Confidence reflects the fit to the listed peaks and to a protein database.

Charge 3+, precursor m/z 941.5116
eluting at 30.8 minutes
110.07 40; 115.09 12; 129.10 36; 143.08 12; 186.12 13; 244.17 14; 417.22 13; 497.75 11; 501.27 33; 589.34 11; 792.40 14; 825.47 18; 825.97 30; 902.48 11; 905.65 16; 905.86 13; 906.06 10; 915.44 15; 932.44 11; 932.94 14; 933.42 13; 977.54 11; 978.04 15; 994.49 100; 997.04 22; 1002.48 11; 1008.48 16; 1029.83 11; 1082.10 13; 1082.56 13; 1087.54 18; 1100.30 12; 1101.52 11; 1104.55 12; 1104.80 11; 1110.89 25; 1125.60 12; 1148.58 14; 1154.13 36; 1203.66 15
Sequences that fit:
  IGVM[Oxidation]VGSGIGGLGTLESQHATLLSKGPAR, probability 60%
Measured neutral mass: 2821.513 Da
Fragment assignments:
  110.07 immonium H
  417.22 b4
  997.04 y20^2
  1082.10 y22^2
  1125.60 y23^2
  1154.13 y24^2
  1203.66 y25^2

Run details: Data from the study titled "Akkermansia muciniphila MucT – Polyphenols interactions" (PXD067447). Taxon: Akkermansia muciniphila ATCC BAA-835. Recorded for this sample: strain: MucT (ATCC BAA-835); material: cells; medium: basal medium; treatment: vehicle control; time: 21 h. Digested with trypsin. Spectra from Orbitrap Exploris 480, fragmentation method HCD.